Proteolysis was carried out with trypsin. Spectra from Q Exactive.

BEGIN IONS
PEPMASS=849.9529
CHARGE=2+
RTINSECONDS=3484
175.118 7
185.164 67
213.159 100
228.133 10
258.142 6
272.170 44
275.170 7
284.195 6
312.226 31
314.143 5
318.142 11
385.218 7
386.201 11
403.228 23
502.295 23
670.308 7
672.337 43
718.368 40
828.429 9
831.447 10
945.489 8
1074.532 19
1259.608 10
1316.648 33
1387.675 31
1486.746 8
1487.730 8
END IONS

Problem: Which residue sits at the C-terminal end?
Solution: It is lysine (K).

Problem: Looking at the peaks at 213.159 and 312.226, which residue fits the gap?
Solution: The gap amounts to 99.067; the matching residue is valine (V) at residue mass 99.068.

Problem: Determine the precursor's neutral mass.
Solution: Applying (m/z − 1.00728) × 2 yields 1697.891 Da.

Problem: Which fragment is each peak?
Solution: 275.170 y2, 403.228 y3, 502.295 y4, 718.368 y6, 831.447 y7, 945.489 y8, 1074.532 y9, 1259.608 y11, 1316.648 y12, 1387.675 y13, 1486.746 y14, 213.159 b2, 312.226 b3, 258.142 y2-NH3, 385.218 y3-H2O, 386.201 y3-NH3, 185.164 a2, 228.133 int. NI, 284.195 int. IVA, 314.143 int. AGGQ

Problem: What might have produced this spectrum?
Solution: VIVAGGQENISEVQQK
Conf.: 99%

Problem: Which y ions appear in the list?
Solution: y2, y3, y4, y6, y7, y8, y9, y11, y12, y13 and y14.

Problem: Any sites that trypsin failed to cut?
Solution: None.

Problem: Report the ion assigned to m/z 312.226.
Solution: m/z 312.226 corresponds to b3, i.e. the first 3 residues (VIV), charge 1+.